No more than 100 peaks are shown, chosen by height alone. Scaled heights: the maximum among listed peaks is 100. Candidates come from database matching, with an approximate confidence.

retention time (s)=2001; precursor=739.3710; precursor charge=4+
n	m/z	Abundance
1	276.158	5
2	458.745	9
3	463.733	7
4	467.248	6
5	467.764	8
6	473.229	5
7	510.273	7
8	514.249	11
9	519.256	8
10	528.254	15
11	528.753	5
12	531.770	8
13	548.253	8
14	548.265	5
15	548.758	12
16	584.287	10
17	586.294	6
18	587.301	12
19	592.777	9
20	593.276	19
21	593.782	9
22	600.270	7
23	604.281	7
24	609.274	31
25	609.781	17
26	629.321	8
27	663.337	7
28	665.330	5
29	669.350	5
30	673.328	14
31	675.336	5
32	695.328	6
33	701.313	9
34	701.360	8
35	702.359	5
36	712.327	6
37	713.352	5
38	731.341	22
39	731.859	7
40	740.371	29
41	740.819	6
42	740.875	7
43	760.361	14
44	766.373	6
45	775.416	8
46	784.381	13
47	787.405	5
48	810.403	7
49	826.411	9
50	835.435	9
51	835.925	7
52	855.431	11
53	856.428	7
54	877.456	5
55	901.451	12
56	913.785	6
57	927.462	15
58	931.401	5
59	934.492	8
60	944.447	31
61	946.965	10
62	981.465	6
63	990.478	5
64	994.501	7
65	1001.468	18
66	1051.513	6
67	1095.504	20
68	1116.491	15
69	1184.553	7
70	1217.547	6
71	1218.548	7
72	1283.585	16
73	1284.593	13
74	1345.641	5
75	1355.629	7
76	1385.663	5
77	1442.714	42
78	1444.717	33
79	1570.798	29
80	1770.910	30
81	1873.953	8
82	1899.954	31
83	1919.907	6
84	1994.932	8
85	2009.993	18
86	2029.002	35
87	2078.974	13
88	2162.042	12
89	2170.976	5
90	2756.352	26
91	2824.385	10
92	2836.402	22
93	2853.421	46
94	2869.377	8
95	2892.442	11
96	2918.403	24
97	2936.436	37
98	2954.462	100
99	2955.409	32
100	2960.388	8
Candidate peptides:
1. TPGVGKEDAAEETVKPGPEEGTLEKEEK 0.99
Elemental formula: C125H204N32O50
Mass error: +4.9 ppm
Backbone bonds with an ion: 17 of 27
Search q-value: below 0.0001
Source protein: Microtubule-associated protein 1A (MAP1A, P78559)
Residues: 1036-1063
Taxon: Homo sapiens
Residues whose order the peaks leave open: G3-E7, G17-E19, L23-E26, E27-K28
Fragment ions:
y2: 276.158
b10²⁺: 463.733
y8²⁺: 467.248
b11-H2O²⁺: 519.256
b11²⁺: 528.254
b11²⁺ isotope: 528.753
y9²⁺: 531.770
b12²⁺: 592.777
b7: 669.350
y12²⁺: 673.328
b8-H2O: 766.373
y6: 775.416
b8: 784.381
y15²⁺: 835.435
b9: 855.431
b9 isotope: 856.428
y16-NH3²⁺: 877.456
b19²⁺: 946.965
b12: 1184.553
y12: 1345.641
y13: 1442.714
y14: 1570.798
y16: 1770.910
y17: 1899.954
y18: 2029.002
b21: 2078.974
b22-H2O: 2162.042
y26: 2756.352
y27-NH3: 2836.402
y27: 2853.421
precursor: 2954.462

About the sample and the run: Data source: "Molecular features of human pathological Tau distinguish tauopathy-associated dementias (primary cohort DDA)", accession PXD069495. The sample was obtained from Homo sapiens. The sample: material: cerebral cortex; clinical group: Alzheimer disease; extract: sarkosyl-insoluble fraction. The peptides result from digestion with trypsin. Data were collected on timsTOF Pro.